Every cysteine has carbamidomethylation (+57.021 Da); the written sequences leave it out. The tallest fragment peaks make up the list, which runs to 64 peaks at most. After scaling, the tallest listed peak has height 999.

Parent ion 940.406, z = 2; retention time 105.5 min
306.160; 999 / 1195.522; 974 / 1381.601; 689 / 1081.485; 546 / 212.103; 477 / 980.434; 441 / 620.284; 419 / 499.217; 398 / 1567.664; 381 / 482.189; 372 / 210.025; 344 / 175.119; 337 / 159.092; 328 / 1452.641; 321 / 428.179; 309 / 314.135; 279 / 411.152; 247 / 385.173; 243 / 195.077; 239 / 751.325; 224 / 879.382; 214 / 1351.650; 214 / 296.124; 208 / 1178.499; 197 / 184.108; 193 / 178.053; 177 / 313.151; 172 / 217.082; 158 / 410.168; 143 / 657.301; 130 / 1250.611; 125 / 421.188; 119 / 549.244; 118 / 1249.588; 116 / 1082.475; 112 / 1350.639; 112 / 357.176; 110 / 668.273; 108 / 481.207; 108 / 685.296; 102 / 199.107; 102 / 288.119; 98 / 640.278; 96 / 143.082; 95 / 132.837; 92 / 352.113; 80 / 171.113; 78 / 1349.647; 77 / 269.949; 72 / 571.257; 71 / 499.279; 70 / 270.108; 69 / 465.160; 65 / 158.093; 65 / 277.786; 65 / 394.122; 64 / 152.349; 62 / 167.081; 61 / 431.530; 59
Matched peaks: 175.119 = y1 +R | 306.160 = y2 +M | 421.188 = y3 +D | 549.244 = y4 +Q | 620.284 = y5 +A | 751.325 = y6 +M | 879.382 = y7 +Q | 980.434 = y8 +T | 1081.485 = y9 +T | 1195.522 = y10 +N | 1381.601 = y11 +W | 1452.641 = y12 +A | 1567.664 = y13 +D | 212.103 = b2 +NP | 313.151 = b3 +T | 428.179 = b4 +D | 499.217 = b5 +A | 685.296 = b6 +W | 158.093 = y1-NH3 | 1178.499 = y10-NH3 | 195.077 = b2-NH3 | 296.124 = b3-NH3 | 410.168 = b4-H2O | 411.152 = b4-NH3 | 481.207 = b5-H2O | 482.189 = b5-NH3 | 668.273 = b6-NH3 | 184.108 = a2 | 657.301 = a6 | 171.113 = PT-CO internal | 199.107 = PT internal | 217.082 = TD internal | 270.108 = TDA-H2O internal | 288.119 = TDA internal | 314.135 = PTD internal | 385.173 = PTDA internal | 159.092 = W immonium
Interpretation: NPTDAWNTTQMAQDMR [99%]
Chemical formula: C76H118N24O28S2 | Intensity explained: 82% | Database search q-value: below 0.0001 | Protein: Uncharacterized protein (LtaPh_2315100, A0A640KIB6) | Measured neutral mass: 1878.797 Da | Residues the ladder does not order: N1-P2

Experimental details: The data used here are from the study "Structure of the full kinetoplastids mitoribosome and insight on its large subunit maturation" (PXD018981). Species in the dataset: Leishmania tarentolae and Trypanosoma cruzi cruzi. The sample was digested using trypsin. Fragmentation was carried out by HCD, with Q Exactive as the instrument.